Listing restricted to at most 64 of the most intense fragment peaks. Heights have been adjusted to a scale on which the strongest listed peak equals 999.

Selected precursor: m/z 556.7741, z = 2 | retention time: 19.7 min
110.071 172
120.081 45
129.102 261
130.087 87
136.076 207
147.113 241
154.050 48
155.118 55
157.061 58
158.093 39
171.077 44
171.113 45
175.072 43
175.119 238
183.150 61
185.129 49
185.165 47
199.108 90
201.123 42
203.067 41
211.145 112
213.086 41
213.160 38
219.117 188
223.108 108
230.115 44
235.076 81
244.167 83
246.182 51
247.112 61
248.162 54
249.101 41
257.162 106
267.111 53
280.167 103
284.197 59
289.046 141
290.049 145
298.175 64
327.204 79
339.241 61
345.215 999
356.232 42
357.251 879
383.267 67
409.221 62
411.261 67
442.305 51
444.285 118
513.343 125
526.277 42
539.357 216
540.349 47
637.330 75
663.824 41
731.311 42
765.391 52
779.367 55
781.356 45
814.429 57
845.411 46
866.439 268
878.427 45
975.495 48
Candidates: {"M[Oxidation]VTQEVYAR": "almost certain"}
PTMs: oxidation on M1; Chemical formula: C47H77N13O16S; Explained intensity: 17%; Cleavages seen: 5 of 8; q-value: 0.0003; Stretches of unproven order: M1-V2, E5-V6, Y7-A8
Annotation: 136.076 = Y immonium, 158.093 = y1-NH3+, 175.119 = y1+, 219.117 = a2+, 247.112 = b2+, 409.221 = y3+, 637.330 = y5+, 765.391 = y6+, 866.439 = y7+

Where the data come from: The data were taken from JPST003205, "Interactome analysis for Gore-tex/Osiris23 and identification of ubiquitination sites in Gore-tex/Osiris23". Organism of origin: Drosophila melanogaster. Proteins were cut into peptides with trypsin.